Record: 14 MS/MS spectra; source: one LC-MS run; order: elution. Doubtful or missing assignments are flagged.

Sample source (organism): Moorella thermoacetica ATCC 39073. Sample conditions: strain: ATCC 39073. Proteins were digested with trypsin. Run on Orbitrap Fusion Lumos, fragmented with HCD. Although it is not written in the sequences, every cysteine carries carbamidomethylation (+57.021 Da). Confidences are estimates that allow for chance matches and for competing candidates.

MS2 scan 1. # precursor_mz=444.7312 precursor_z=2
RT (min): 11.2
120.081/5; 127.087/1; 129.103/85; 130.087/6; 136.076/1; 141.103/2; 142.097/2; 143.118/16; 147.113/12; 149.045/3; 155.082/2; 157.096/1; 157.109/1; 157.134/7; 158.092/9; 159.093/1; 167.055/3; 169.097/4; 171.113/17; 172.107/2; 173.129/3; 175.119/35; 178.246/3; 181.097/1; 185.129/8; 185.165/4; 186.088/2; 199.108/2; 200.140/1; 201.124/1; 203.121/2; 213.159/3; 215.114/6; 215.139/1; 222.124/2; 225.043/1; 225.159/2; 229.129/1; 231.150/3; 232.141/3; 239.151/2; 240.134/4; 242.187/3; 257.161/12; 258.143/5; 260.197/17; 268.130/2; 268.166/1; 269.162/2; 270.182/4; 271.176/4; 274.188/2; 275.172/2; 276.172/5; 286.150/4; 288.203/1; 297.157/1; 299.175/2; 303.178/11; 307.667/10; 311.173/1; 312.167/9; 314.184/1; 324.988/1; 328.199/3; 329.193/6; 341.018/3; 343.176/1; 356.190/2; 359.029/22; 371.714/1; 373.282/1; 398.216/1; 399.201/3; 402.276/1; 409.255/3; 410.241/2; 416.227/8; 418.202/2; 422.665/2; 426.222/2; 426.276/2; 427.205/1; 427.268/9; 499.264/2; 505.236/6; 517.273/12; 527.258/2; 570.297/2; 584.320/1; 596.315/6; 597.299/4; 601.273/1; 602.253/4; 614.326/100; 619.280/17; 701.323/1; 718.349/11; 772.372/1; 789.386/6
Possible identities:
- VAAETGQGR | 0.35
- something unlisted | 0.65
Fragment matches:
143.118 → a(2)+
157.109 → y(1)-H2O+
158.092 → y(1)-NH3+
171.113 → b(2)+
175.119 → y(1)+
215.114 → y(2)-NH3+
232.141 → y(2)+
343.176 → y(3)-NH3+
701.323 → y(7)-NH3+
718.349 → y(7)+
789.386 → y(8)+

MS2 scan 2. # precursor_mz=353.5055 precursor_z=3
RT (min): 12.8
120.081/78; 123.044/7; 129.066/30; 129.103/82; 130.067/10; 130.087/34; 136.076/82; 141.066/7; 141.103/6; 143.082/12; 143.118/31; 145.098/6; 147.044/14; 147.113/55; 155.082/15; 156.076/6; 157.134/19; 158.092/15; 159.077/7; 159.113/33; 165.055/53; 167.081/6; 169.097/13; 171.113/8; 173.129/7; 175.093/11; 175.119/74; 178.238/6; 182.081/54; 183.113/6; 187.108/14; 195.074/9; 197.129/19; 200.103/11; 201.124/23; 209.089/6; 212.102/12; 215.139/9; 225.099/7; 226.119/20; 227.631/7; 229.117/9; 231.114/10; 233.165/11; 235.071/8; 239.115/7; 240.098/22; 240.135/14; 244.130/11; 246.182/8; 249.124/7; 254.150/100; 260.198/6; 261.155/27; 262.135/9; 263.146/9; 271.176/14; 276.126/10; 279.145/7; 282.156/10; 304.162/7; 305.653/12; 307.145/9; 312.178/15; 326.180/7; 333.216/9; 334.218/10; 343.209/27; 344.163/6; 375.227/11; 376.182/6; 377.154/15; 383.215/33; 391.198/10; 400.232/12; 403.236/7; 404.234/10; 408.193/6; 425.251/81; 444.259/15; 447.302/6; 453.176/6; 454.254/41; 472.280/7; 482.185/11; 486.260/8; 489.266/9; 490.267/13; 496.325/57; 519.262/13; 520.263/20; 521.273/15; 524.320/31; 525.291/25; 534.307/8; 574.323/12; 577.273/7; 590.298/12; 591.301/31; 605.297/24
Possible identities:
- EQEFAAAHR | 0.80
- something unlisted | 0.20
Fragment matches:
120.081 → imm F
158.092 → y(1)-NH3+
175.119 → y(1)+
227.631 → y(4)++
240.098 → b(2)-H2O+
263.146 → y(5)++
312.178 → y(2)+
383.215 → y(3)+
454.254 → y(4)+
525.291 → y(5)+

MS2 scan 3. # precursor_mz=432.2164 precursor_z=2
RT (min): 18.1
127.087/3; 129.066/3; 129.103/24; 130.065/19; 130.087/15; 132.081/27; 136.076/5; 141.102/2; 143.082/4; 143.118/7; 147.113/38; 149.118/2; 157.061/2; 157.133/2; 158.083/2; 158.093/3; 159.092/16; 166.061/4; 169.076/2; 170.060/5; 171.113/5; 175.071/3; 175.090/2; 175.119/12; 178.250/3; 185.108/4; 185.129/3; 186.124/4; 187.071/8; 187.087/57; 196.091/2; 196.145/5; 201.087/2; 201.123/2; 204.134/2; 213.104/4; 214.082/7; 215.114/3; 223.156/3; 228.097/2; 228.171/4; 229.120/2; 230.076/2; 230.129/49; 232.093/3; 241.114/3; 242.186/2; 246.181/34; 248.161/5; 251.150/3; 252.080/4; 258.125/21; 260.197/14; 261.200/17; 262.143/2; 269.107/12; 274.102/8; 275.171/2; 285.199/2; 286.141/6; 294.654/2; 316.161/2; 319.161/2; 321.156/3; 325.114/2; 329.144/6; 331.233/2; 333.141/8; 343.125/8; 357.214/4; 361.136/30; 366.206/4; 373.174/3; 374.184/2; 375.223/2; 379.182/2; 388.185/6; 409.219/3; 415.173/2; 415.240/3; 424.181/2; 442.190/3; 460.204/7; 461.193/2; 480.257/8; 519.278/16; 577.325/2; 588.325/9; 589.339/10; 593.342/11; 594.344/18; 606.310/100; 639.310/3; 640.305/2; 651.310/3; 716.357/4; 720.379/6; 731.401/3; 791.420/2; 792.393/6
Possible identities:
- AWSSGEVK | 0.90
Backbone bonds with an ion: 6 of 7
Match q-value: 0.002
Stretches of unproven order: S4-G5
Fragment matches:
129.103 → y(1)-H2O+
130.087 → y(1)-NH3+
147.113 → y(1)+
159.092 → imm W
214.082 → int(SSG-H2O)
228.171 → y(2)-H2O+
230.129 → a(2)+
232.093 → int(SSG)
246.181 → y(2)+
258.125 → b(2)+
274.102 → int(SGE)
286.141 → int(GEV)
294.654 → y(6)-H2O++
357.214 → y(3)-H2O+
361.136 → int(SSGE)
373.174 → int(SGEV)
375.223 → y(3)+
388.185 → y(7)-NH3++
519.278 → y(5)+
606.310 → y(6)+
792.393 → y(7)+

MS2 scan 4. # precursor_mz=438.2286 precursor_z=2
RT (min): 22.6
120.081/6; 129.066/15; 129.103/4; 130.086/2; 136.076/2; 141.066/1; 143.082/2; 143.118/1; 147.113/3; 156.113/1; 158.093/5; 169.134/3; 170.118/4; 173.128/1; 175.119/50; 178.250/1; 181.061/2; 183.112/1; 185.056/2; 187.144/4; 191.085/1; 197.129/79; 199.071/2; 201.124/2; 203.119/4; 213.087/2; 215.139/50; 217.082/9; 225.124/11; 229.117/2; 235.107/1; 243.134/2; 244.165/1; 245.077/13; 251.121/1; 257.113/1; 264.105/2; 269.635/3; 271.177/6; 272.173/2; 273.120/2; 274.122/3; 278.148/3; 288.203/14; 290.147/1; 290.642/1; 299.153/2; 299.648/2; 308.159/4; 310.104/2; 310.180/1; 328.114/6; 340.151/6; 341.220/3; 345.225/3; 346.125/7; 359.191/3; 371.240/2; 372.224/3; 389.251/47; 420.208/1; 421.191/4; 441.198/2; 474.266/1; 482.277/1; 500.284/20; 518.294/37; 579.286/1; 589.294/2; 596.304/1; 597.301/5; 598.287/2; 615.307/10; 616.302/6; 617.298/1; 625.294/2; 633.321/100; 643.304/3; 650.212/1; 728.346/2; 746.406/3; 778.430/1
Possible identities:
- EIDETIR | 0.98
Backbone bonds with an ion: 6 of 6
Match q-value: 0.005
Stretches of unproven order: none
Fragment matches:
158.093 → y(1)-NH3+
175.119 → y(1)+
201.124 → int(ID-CO)
215.139 → a(2)+
217.082 → int(DE-CO)
225.124 → b(2)-H2O+
229.117 → int(ID)
243.134 → b(2)+
245.077 → int(DE)
271.177 → y(2)-NH3+
288.203 → y(2)+
308.159 → y(5)-H2O++
328.114 → int(DET-H2O)
340.151 → b(3)-H2O+
346.125 → int(DET)
371.240 → y(3)-H2O+
372.224 → y(3)-NH3+
389.251 → y(3)+
500.284 → y(4)-H2O+
518.294 → y(4)+
615.307 → y(5)-H2O+
633.321 → y(5)+
746.406 → y(6)+

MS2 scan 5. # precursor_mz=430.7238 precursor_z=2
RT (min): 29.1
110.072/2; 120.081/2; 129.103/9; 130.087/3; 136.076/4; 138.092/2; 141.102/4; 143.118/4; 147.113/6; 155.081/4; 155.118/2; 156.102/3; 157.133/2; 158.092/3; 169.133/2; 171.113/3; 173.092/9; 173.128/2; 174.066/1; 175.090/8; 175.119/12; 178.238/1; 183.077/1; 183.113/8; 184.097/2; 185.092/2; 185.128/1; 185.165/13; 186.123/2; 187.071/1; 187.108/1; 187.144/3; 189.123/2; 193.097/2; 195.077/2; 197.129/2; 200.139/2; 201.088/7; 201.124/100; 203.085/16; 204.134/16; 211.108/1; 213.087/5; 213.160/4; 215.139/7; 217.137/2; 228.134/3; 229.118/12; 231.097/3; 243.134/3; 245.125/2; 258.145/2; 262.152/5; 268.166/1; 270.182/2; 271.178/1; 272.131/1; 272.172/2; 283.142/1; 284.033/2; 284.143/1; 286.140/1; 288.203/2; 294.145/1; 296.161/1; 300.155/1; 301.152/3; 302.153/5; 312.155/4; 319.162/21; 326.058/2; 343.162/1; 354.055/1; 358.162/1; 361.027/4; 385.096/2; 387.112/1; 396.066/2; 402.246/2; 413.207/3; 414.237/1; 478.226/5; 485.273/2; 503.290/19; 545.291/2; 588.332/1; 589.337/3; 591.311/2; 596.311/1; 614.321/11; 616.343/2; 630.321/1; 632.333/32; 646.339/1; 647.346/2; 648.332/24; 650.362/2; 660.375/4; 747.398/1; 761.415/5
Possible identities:
- DLETNIR | 0.55
- something unlisted | 0.45
Fragment matches:
158.092 → y(1)-NH3+
175.119 → y(1)+
201.124 → a(2)+
211.108 → b(2)-H2O+
229.118 → b(2)+
271.178 → y(2)-NH3+
288.203 → y(2)+
358.162 → b(3)+
402.246 → y(3)+
503.290 → y(4)+
614.321 → y(5)-H2O+
632.333 → y(5)+
Apparently also in the isolation window: VLGISESR (2+), giving b(2)+ 213.160, y(2)+ 262.152, b(3)+ 270.182, y(4)+ 478.226, y(5)+ 591.311, y(6)+ 648.332, y(7)+ 761.415

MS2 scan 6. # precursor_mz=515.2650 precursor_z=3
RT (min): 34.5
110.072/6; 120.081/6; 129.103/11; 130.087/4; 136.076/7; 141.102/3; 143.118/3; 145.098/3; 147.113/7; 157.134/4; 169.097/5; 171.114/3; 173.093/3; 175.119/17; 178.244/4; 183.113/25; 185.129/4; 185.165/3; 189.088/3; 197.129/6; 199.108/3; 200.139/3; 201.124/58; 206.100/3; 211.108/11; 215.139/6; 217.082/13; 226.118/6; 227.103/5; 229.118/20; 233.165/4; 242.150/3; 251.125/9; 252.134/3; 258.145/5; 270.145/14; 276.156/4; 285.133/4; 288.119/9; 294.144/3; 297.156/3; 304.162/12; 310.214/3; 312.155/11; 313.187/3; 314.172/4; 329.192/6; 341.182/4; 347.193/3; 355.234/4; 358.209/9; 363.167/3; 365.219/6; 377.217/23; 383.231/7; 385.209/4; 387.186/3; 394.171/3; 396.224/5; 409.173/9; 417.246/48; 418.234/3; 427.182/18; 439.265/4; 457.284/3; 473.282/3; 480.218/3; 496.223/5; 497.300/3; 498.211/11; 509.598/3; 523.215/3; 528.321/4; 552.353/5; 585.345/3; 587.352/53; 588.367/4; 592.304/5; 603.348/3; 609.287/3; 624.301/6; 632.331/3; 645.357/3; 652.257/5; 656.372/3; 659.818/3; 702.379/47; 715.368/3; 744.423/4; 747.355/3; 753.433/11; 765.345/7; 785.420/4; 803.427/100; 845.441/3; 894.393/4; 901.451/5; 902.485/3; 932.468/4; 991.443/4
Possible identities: no reliable match

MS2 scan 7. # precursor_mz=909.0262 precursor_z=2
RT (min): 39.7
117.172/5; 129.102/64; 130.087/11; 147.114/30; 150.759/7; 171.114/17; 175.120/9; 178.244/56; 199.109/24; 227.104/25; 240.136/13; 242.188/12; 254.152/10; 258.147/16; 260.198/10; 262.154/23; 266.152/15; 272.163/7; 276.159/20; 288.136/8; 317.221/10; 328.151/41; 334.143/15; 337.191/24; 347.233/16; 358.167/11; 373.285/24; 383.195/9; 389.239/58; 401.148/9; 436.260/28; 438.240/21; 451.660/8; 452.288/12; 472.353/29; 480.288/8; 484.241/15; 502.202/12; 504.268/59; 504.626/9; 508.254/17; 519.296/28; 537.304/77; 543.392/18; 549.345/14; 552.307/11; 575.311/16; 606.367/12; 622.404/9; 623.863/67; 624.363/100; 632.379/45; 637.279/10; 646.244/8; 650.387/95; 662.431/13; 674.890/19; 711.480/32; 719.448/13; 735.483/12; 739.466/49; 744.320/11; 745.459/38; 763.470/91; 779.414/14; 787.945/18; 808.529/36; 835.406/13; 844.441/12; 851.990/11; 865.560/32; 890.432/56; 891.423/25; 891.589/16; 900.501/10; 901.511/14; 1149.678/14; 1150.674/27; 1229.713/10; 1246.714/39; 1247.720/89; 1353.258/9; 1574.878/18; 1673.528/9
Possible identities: unknown

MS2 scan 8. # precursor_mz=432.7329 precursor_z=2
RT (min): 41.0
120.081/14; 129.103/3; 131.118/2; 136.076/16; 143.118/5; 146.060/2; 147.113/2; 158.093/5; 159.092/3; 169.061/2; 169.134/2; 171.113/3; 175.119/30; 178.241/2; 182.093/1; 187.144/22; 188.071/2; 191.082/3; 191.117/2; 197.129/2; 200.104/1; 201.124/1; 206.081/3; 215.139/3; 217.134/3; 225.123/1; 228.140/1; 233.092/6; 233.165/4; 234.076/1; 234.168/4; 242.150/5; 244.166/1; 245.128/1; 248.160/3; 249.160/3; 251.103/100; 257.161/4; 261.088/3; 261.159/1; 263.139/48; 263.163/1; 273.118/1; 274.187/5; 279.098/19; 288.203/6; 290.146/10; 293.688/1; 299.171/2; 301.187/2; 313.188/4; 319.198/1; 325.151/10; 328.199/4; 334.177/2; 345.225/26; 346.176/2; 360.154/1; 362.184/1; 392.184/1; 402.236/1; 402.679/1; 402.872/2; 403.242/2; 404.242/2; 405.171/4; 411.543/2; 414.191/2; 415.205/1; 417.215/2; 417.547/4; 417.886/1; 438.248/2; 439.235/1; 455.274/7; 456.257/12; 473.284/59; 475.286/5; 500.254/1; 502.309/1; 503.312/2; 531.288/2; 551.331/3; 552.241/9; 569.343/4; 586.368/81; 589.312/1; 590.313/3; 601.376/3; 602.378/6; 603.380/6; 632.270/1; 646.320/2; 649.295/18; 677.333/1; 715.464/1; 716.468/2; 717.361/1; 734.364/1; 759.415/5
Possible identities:
- DYLQAVR | 0.80
- something unlisted | 0.20
Fragment matches:
136.076 → imm Y
143.118 → int(AV-CO)
158.093 → y(1)-NH3+
171.113 → int(AV)
175.119 → y(1)+
200.104 → int(QA)
242.150 → int(LQ)
251.103 → a(2)+
257.161 → y(2)-NH3+
261.088 → b(2)-H2O+
274.187 → y(2)+
279.098 → b(2)+
293.688 → y(5)++
299.171 → int(QAV)
313.188 → int(LQA)
328.199 → y(3)-NH3+
345.225 → y(3)+
392.184 → b(3)+
455.274 → y(4)-H2O+
456.257 → y(4)-NH3+
473.284 → y(4)+
569.343 → y(5)-NH3+
586.368 → y(5)+

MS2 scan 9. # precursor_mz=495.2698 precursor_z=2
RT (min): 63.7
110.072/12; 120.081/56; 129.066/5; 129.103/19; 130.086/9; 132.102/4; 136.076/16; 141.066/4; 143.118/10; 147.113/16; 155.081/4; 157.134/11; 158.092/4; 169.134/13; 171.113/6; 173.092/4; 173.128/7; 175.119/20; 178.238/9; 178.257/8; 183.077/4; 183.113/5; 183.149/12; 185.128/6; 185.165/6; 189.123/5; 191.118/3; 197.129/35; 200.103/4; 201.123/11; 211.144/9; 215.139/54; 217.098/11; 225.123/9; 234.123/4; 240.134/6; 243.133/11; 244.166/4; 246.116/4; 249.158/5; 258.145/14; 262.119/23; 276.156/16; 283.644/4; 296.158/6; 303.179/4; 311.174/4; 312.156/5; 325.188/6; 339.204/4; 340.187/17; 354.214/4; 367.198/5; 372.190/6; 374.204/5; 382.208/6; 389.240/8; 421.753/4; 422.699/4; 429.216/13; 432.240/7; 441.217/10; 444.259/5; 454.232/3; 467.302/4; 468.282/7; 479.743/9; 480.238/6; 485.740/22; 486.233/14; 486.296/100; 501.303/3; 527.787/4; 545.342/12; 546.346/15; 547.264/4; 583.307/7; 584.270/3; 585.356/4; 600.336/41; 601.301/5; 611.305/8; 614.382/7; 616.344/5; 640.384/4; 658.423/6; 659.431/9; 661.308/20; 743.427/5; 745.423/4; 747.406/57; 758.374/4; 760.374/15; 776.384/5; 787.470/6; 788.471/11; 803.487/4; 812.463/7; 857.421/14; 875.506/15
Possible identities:
- ELFNPLEK | 0.95
Backbone bonds with an ion: 6 of 7
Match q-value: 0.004
Stretches of unproven order: E1-L2
Fragment matches:
120.081 → imm F
129.103 → y(1)-H2O+
130.086 → y(1)-NH3+
147.113 → y(1)+
183.149 → int(PL-CO)
211.144 → int(PL)
215.139 → a(2)+
225.123 → b(2)-H2O+
234.123 → int(FN-CO)
243.133 → b(2)+
258.145 → y(2)-H2O+
262.119 → int(FN)
276.156 → y(2)+
325.188 → int(NPL)
340.187 → int(PLE)
372.190 → b(3)-H2O+
374.204 → y(6)++
389.240 → y(3)+
454.232 → int(NPLE)
468.282 → y(4)-H2O+
486.233 → b(4)-H2O+
486.296 → y(4)+
583.307 → y(5)-NH3+
584.270 → b(5)-NH3+
600.336 → y(5)+
601.301 → b(5)+
747.406 → y(6)+

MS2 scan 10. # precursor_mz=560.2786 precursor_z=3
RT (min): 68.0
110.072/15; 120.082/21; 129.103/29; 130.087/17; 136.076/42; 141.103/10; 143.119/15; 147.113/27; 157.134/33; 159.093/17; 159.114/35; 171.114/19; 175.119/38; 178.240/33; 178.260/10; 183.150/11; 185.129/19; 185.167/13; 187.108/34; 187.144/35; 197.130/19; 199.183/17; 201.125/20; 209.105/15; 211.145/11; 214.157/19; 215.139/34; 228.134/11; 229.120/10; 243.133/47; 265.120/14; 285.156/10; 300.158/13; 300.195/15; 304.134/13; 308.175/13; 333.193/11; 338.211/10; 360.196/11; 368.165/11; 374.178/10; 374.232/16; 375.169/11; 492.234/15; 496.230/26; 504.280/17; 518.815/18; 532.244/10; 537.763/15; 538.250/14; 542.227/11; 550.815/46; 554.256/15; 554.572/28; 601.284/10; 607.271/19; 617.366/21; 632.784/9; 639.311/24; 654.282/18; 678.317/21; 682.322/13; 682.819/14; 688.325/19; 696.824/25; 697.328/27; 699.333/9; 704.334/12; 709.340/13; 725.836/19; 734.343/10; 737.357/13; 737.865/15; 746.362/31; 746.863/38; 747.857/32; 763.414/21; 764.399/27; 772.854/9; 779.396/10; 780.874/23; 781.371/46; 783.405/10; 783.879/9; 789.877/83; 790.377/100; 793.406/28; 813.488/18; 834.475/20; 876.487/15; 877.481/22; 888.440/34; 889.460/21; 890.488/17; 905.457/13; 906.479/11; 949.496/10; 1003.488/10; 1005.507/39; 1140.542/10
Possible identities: unknown

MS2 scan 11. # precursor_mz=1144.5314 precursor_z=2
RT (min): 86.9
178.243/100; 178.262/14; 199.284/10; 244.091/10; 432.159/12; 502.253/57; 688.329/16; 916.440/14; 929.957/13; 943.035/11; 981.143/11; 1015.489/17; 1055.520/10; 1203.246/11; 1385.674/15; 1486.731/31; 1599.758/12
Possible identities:
- MGQDQELTAAEVVNNWPEEK | 0.90
Backbone bonds with an ion: 6 of 19
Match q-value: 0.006
Stretches of unproven order: M1-D4, Q5-L7, A9-V12, V13-N15, P17-K20
Fragment matches:
432.159 → b(4)+
502.253 → y(4)+
688.329 → y(5)+
1015.489 → y(8)+
1385.674 → y(12)+
1486.731 → y(13)+

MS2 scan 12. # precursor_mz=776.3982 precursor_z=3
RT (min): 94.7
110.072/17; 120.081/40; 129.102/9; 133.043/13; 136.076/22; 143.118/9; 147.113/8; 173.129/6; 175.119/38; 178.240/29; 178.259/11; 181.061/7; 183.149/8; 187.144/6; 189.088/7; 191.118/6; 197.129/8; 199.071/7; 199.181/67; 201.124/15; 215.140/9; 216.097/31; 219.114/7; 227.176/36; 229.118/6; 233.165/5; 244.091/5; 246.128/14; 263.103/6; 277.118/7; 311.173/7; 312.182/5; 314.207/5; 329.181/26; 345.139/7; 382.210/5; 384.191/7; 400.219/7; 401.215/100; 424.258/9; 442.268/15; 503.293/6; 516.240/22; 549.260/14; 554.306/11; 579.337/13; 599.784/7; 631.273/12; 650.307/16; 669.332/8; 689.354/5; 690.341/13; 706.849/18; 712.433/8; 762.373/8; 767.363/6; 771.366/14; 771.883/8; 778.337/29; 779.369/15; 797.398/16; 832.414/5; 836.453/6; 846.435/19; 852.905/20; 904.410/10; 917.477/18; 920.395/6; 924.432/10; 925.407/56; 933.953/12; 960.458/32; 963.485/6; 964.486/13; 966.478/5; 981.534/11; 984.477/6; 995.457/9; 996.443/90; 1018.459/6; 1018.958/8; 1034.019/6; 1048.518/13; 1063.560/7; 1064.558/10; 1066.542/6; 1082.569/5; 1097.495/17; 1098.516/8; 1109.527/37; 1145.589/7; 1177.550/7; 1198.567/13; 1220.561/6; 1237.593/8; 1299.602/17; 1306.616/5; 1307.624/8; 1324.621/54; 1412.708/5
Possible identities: unassigned

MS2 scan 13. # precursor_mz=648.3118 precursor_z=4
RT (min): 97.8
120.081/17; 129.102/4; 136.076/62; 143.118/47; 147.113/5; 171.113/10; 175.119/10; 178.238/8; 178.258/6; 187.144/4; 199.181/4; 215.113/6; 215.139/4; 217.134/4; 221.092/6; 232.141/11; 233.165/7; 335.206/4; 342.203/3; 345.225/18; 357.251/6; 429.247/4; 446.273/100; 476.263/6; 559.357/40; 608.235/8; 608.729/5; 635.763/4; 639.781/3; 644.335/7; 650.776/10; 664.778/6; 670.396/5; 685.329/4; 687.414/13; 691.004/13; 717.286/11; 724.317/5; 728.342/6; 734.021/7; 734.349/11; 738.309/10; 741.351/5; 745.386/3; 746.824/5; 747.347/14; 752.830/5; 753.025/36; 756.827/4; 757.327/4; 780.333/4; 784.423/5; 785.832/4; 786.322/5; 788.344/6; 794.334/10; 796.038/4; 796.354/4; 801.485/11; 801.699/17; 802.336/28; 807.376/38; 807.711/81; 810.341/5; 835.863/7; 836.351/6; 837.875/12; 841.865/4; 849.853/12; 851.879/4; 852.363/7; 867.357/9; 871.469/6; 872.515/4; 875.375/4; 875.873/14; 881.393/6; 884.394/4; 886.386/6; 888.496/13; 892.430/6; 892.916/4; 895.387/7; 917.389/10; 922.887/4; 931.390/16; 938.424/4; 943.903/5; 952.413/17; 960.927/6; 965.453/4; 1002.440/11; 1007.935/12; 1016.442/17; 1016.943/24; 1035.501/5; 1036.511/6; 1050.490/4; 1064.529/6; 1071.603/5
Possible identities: unassigned

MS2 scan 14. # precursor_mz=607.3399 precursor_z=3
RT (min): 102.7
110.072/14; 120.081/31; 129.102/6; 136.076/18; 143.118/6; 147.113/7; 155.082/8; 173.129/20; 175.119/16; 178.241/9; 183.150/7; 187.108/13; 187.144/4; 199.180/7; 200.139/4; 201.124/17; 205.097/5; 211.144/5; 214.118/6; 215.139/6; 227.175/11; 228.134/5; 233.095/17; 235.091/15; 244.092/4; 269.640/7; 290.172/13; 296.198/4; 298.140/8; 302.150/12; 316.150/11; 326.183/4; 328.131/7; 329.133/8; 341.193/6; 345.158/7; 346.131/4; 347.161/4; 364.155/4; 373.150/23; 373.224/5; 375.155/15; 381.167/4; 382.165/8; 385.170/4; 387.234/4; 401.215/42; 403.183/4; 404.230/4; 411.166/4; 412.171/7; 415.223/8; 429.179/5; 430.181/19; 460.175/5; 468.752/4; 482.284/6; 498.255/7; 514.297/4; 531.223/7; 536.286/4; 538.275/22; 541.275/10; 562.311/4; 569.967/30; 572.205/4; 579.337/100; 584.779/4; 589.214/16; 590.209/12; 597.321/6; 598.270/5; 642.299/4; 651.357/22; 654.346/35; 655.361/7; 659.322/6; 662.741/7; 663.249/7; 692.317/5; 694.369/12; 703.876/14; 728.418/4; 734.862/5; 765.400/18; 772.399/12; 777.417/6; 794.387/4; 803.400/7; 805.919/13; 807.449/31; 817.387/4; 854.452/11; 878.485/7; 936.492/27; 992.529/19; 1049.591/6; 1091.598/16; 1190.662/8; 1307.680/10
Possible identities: unidentified
Several fragments fit a peptide of similar m/z: LSLDSIVVNLADPGLHR (3+), giving y(1)+ 175.119, b(2)+ 201.124, y(4)+ 482.284, y(5)+ 579.337, b(7)+ 728.418, y(7)+ 765.400, y(8)+ 878.485, y(9)+ 992.529, y(10)+ 1091.598, y(11)+ 1190.662